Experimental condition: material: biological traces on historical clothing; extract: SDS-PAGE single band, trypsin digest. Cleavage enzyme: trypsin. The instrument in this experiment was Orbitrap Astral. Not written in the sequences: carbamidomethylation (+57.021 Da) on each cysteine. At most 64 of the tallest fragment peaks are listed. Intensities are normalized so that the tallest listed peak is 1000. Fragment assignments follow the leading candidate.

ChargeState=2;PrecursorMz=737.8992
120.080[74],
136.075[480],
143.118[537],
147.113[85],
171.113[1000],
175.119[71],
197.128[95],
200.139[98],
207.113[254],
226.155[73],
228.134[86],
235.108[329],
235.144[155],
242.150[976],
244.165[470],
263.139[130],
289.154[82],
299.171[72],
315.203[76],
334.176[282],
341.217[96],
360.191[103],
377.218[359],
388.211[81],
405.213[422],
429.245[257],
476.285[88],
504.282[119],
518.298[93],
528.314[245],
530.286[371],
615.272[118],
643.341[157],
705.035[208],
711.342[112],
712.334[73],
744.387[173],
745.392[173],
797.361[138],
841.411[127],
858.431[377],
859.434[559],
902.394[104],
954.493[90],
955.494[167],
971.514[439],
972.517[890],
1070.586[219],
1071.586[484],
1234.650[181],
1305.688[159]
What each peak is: 147.11 [y1], 244.17 [y2], 315.20 [y3], 429.25 [y5], 528.31 [y6], 643.34 [y7], 744.39 [y8], 858.43 [y9], 971.51 [y10], 1070.59 [y11], 171.11 [b2], 242.15 [b3], 405.21 [b4], 504.28 [b5], 226.16 [y2-H2O], 841.41 [y9-NH3], 954.49 [y10-NH3], 143.12 [a2], 377.22 [a4], 476.29 [a5], 200.14 [internal LN-CO], 207.11 [internal AY-CO], 228.13 [internal LN], 235.11 [internal AY], 235.14 [internal YV-CO], 263.14 [internal YV], 334.18 [internal VAY], 136.08 [Y immonium]
Candidate peptides: {"AVAYVLNTDVGGAPK": 0.98}
Calculated monoisotopic mass: 1473.7827 Da
Precursor mass error: +0.7 ppm
Matched intensity: 64%
Backbone bonds with an ion: 12 of 14
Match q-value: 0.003
Precursor neutral mass: 1473.784 Da